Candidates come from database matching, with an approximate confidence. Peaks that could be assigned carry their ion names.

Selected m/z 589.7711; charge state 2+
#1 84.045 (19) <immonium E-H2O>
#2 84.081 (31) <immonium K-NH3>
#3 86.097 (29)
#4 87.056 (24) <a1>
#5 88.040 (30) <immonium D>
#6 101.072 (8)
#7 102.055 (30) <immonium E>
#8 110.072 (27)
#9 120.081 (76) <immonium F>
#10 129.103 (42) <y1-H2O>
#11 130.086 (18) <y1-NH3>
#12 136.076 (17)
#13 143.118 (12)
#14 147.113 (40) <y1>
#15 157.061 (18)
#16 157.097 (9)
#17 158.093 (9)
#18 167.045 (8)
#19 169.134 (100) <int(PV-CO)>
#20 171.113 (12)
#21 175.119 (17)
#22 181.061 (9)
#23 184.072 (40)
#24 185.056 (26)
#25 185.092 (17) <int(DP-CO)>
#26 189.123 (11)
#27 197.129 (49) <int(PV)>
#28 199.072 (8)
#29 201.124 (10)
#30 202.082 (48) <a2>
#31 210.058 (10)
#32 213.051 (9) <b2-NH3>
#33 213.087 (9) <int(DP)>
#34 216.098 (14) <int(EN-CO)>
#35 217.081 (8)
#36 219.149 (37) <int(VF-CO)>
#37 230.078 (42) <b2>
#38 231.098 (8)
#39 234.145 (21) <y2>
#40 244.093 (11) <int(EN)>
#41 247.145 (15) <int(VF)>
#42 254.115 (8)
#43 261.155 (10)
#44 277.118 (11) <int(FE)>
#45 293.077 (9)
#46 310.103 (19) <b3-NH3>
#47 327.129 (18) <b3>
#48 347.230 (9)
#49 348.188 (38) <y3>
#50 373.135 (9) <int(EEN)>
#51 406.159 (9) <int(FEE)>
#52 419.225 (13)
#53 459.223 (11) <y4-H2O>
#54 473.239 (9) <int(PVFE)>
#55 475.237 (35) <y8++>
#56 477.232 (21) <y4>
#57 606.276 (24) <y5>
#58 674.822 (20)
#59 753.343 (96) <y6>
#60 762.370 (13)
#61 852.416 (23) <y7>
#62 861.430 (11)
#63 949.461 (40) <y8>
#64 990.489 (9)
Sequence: NDPVFEENSK (0.99)
PTMs: none
Formula: C50H75N13O20
Mass error: +2.1 ppm
Bond coverage: 8 of 9
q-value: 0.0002
Protein: CYtochrome P450 family (cyp-14a5, Q27531)
Protein's organism: Caenorhabditis elegans
Measured neutral mass: 1177.528 Da
Order not shown by the fragments: N1-D2

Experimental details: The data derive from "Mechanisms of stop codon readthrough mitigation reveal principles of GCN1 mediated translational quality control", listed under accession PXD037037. Species in the dataset: Caenorhabditis elegans and Homo sapiens. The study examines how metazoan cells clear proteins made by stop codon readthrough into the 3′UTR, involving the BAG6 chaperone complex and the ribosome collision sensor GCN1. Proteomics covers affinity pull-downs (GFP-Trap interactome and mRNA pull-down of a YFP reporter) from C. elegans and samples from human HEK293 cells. The protein sample was treated with trypsin for digestion. Instrument: Q Exactive HF (fragmentation by HCD).